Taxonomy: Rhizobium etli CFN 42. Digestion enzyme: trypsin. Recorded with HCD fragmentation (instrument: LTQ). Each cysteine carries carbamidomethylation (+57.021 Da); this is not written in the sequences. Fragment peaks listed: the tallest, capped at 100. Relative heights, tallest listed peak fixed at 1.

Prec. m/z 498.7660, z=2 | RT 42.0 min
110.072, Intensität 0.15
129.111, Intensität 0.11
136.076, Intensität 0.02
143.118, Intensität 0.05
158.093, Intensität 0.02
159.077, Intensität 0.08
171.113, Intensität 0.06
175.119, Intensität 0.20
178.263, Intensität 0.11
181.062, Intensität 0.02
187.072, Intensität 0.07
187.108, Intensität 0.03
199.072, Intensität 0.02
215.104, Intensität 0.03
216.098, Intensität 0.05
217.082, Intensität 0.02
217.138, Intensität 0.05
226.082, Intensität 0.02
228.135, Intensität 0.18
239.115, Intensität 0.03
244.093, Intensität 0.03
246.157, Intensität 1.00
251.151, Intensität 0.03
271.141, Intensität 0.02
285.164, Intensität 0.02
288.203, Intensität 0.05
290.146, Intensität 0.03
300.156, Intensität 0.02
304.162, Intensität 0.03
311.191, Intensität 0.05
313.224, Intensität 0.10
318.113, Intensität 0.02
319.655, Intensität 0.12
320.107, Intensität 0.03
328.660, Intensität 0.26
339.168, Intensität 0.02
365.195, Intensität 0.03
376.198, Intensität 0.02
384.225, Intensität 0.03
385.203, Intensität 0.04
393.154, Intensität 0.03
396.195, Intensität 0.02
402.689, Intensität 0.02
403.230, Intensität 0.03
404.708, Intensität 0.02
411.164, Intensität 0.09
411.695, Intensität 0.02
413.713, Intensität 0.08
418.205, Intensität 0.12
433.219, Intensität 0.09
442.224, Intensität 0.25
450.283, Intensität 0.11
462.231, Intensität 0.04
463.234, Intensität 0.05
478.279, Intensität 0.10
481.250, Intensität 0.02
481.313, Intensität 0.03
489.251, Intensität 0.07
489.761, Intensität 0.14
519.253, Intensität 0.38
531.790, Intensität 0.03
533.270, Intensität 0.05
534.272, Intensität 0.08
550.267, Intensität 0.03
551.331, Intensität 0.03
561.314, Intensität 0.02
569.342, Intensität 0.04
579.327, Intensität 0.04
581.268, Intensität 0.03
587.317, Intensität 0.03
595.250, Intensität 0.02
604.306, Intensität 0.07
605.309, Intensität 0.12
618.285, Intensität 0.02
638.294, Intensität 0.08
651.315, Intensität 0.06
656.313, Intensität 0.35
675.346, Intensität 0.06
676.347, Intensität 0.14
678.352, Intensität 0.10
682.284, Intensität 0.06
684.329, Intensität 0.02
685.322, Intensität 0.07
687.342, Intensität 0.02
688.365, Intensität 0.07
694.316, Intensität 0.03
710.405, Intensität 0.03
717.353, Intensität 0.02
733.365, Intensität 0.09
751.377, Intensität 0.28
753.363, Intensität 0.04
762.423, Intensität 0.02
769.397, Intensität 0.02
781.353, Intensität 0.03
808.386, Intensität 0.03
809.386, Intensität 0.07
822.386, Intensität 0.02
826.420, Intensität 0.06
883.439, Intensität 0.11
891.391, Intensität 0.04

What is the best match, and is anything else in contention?
LGGLHTGDAR
Confidence: very strong, 99%
Alternative assignments: none in contention

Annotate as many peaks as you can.
- 175.119: y1
- 246.157: y2
- 418.205: y4
- 519.253: y5
- 656.313: y6
- 328.660: y6 2+
- 769.397: y7
- 385.203: y7 2+
- 826.420: y8
- 413.713: y8 2+
- 883.439: y9
- 442.224: y9 2+
- 171.113: b2
- 228.135: b3
- 478.279: b5
- 579.327: b6
- 751.377: b8
- 158.093: y1-NH3
- 319.655: y6-H2O 2+
- 376.198: y7-H2O 2+
- 809.386: y8-NH3
- 404.708: y8-H2O 2+
- 433.219: y9-H2O 2+
- 561.314: b6-H2O
- 733.365: b8-H2O
- 143.118: a2
- 450.283: a5
- 551.331: a6
- 489.761: precursor-H2O 2+
- 159.077: int TG
- 187.072: int DA
- 239.115: int HT
- 244.093: int GDA
- 251.151: int LH
- 365.195: int GGLH
- 411.164: int HTGD
- 110.072: Imm-H

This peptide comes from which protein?
Sulfate adenylyltransferase subunit 1 (cysN, Q2KB49), residues 442 to 451.

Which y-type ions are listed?
y1, y2, y4, y5, y6, y7, y8 and y9.

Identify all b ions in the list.
b2, b3, b5, b6 and b8.